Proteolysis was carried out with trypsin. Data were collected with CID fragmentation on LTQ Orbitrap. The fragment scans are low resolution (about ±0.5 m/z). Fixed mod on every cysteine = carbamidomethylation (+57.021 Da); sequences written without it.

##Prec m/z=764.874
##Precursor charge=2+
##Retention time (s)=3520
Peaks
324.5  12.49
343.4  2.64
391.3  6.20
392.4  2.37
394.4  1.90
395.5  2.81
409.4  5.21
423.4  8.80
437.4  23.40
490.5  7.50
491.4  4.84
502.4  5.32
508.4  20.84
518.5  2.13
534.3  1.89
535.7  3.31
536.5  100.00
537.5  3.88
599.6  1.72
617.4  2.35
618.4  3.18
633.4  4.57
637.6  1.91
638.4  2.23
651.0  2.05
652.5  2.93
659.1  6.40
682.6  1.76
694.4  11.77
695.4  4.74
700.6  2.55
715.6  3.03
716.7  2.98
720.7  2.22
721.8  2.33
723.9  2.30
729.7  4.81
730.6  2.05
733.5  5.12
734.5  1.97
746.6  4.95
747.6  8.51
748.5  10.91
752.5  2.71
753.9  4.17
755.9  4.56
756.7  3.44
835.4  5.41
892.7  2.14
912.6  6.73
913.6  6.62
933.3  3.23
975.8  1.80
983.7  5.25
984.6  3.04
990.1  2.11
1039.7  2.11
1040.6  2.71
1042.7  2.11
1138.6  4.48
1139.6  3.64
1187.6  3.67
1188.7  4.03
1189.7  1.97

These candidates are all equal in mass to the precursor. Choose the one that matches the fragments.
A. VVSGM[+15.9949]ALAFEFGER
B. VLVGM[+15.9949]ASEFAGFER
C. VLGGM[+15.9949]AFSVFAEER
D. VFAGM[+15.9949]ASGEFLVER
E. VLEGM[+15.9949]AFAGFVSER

E
Count of matched b and y ions: 7 for A, 3 for B, 4 for C, 1 for D and 14 for E.

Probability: 0.99
Fragment assignments:
324.5  b3-H2O
694.4  y6
748.5  y7-NH3
747.6  y7-H2O
490.5  y4
912.6  y8
391.3  y3
835.4  b8
983.7  y9
695.4  y6 isotope
1138.6  b11
1187.6  y11
1139.6  b11 isotope
984.6  y9 isotope
617.4  b6
892.7  b9
518.5  a5
1039.7  b10